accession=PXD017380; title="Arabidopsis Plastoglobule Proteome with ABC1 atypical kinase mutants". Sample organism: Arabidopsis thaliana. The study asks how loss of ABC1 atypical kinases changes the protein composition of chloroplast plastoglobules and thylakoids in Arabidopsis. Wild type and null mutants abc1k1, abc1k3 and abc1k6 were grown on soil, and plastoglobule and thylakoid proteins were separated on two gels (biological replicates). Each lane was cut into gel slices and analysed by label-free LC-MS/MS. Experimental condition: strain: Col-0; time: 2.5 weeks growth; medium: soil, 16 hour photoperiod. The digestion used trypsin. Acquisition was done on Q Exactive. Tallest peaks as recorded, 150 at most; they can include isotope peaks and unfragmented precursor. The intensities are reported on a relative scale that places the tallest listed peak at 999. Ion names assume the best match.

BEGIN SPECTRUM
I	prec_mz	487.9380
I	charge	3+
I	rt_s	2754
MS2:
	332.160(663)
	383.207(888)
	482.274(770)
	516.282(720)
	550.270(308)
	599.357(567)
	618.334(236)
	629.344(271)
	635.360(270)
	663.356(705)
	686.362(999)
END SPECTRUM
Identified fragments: 332.160 is b3, 383.207 is y3, 482.274 is y4, 516.282 is b5, 599.357 is b6-CH4SO, 629.344 is y5, 635.360 is a6, 663.356 is b6, 686.362 is y6
Top candidate: LAM[Oxidation]LAFLGFVVQH - 99%
Modified residues: oxidation on M3 | Chemical formula: C70H108N16O16S | Monoisotopic mass: 1460.7850 Da | Precursor mass error: +4.9 ppm | Share of listed intensity explained: 91% | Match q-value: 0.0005 | Neutral mass: 1460.792 Da | Specificity: one end was not made by the enzyme | Stretches of unproven order: L1-M3, L4-A5, V11-H13